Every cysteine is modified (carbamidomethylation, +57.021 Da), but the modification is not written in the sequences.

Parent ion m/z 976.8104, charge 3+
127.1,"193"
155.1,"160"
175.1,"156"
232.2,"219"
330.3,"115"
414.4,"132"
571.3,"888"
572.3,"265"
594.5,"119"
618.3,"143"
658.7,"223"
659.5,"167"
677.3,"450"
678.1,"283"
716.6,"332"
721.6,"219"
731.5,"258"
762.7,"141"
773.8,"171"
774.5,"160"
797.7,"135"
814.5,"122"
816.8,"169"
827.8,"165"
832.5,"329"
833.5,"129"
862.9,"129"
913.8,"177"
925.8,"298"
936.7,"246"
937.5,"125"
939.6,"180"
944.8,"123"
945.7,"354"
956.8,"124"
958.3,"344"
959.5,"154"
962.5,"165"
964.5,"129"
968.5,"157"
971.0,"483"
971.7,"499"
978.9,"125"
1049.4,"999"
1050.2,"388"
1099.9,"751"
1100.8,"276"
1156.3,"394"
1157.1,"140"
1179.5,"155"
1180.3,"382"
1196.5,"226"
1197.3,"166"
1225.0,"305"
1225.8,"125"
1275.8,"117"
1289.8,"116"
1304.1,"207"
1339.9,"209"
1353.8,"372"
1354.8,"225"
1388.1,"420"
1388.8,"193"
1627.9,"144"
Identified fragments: a2 at 127.1, b2 at 155.1, y1 at 175.1, y2 at 232.2, y5 at 571.3, y5 isotope at 572.3, y10^2+ at 594.5, b7 at 618.3, y12^2+ at 716.6, b8 at 731.5, y13^2+ at 773.8, b9-H2O at 814.5, y21^3+ at 816.8, b9 at 832.5, b9 isotope at 833.5, y25^3+ at 925.8, y16^2+ at 936.7, y8 at 939.6, parent-H2O^3+ at 971.0, y18^2+ at 1049.4, y19^2+ at 1099.9, y20^2+ at 1156.3, b22^2+ at 1179.5, y21^2+ at 1225.0, y23^2+ at 1304.1, y25^2+ at 1388.1
Peptide call: GPPAGTHLTPQPLDDDEFTPRDPLEGR, secure
PTMs: none
Matched intensity: 51%
Backbone bonds with an ion: 14 of 26
Protein match: Uncharacterized protein (TGME49_209200, S8GUR6)
Residues: 160-186
Taxon: Toxoplasma gondii

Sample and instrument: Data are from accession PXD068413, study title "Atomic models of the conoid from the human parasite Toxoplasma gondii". Sample: Toxoplasma gondii. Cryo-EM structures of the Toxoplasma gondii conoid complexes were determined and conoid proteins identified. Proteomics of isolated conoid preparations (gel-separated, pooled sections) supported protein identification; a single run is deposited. The proteins were cleaved with trypsin. Tandem mass spectra were obtained on Orbitrap Eclipse. Fragment m/z values are accurate only to about 0.5.